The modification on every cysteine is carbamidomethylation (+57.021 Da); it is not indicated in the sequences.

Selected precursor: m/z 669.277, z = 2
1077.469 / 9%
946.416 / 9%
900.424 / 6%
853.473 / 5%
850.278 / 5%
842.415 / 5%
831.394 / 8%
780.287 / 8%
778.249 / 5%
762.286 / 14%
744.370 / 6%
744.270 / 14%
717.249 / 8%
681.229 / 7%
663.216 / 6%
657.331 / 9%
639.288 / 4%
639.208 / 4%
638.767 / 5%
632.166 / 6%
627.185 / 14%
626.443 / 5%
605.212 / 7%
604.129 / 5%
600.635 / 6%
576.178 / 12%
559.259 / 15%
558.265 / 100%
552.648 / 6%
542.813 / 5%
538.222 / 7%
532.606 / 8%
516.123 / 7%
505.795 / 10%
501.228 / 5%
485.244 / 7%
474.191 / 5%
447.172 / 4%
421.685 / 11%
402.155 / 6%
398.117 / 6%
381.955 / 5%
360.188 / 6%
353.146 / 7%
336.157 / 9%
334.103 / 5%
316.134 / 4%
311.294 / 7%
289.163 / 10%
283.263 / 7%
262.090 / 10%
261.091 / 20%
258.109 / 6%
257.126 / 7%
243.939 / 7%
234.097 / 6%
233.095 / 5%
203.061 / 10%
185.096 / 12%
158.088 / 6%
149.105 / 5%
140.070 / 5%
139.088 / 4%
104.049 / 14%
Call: EMMDSSVPGDNR [99%]
PTMs: none; Molecular formula: C51H84N16O22S2; Calculated monoisotopic mass: 1336.5388 Da; Matched intensity: 39%; Backbone bonds with an ion: 7 of 11; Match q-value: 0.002; Source protein: PHA granule-associated protein PhaP (phaP, I3R9Z2); Residues: 67-78; Cleavage: one end was not made by the enzyme; Order not shown by the fragments: E1-M2, P8-D10, N11-R12
Identified fragments: 233.095 [a2], 261.091 [b2], 289.163 [y2], 558.265 [y5], 576.178 [b5-H2O], 657.331 [y6], 663.216 [b6-H2O], 681.229 [b6], 744.370 [y7], 762.286 [b7-H2O], 780.287 [b7], 831.394 [y8], 946.416 [y9], 1077.469 [y10]

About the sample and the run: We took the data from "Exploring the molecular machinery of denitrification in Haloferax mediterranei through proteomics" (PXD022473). Organism: Haloferax mediterranei ATCC 33500. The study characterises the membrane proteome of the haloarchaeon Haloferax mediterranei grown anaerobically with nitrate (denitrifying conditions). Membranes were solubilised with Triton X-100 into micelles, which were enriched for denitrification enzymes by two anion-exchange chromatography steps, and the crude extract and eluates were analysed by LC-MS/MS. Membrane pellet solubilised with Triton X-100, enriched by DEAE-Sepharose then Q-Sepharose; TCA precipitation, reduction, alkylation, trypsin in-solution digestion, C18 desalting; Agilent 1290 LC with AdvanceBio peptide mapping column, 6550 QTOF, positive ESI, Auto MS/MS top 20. Experimental condition: strain: R-4 (ATCC 33500); material: membrane fraction (detergent micelles); genotype: wild type; treatment: anaerobic with 50 mM nitrate (denitrifying); time: 6 days anaerobic incubation; medium: 20% salt water with 0.5% yeast extract; extract: Triton X-100 solubilised membrane proteins; method: reversed-phase peptide LC, positive ESI QTOF, Auto MS/MS. Digestion protease: trypsin. The experiment used CID for fragmentation.